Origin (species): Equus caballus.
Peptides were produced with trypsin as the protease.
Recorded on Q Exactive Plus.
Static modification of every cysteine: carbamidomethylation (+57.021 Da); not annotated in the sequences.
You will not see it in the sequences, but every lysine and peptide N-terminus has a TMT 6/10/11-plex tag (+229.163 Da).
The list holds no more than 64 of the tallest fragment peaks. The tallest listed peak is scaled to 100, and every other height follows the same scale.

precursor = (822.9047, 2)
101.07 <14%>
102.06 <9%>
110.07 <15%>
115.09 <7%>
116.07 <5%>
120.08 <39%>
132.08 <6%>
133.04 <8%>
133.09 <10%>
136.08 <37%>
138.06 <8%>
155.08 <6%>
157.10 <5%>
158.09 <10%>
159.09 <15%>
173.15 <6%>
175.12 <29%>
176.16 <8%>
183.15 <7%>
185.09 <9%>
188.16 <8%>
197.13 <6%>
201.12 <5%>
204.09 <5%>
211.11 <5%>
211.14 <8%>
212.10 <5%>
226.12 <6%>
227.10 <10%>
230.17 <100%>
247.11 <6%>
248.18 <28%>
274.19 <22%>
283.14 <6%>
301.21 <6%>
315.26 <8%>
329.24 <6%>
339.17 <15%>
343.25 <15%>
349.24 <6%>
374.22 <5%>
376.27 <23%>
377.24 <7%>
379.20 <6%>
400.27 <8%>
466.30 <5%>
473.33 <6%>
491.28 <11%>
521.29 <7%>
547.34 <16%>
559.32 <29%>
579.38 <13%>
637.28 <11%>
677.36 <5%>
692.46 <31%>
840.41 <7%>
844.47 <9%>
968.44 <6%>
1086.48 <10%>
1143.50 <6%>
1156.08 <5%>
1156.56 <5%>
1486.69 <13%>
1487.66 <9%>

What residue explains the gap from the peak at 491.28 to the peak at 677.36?
The match is tryptophan (W): gap 186.08, residue mass 186.08.

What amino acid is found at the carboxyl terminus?
Arginine, R.

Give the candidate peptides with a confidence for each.
FNWYMDGVEVR
Est. probability: 0.99
Not ruled out: nothing close

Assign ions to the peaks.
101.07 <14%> ?
102.06 <9%> immonium E
110.07 <15%> ?
115.09 <7%> ?
116.07 <5%> ?
120.08 <39%> immonium F
132.08 <6%> ?
133.04 <8%> ?
133.09 <10%> ?
136.08 <37%> immonium Y
138.06 <8%> ?
155.08 <6%> ?
157.10 <5%> ?
158.09 <10%> y1-NH3
159.09 <15%> immonium W
173.15 <6%> ?
175.12 <29%> y1
176.16 <8%> ?
183.15 <7%> ?
185.09 <9%> ?
188.16 <8%> ?
197.13 <6%> ?
201.12 <5%> ?
204.09 <5%> ?
211.11 <5%> ?
211.14 <8%> ?
212.10 <5%> ?
226.12 <6%> ?
227.10 <10%> ?
230.17 <100%> tag ion
247.11 <6%> ?
248.18 <28%> ?
274.19 <22%> y2
283.14 <6%> ?
301.21 <6%> ?
315.26 <8%> ?
329.24 <6%> ?
339.17 <15%> ?
343.25 <15%> ?
349.24 <6%> a1
374.22 <5%> ?
376.27 <23%> ?
377.24 <7%> b1
379.20 <6%> ?
400.27 <8%> ?
466.30 <5%> ?
473.33 <6%> ?
491.28 <11%> b2
521.29 <7%> ?
547.34 <16%> ?
559.32 <29%> y5
579.38 <13%> ?
637.28 <11%> ?
677.36 <5%> b3
692.46 <31%> ?
840.41 <7%> b4
844.47 <9%> ?
968.44 <6%> y8
1086.48 <10%> b6
1143.50 <6%> b7
1156.08 <5%> ?
1156.56 <5%> ?
1486.69 <13%> ?
1487.66 <9%> ?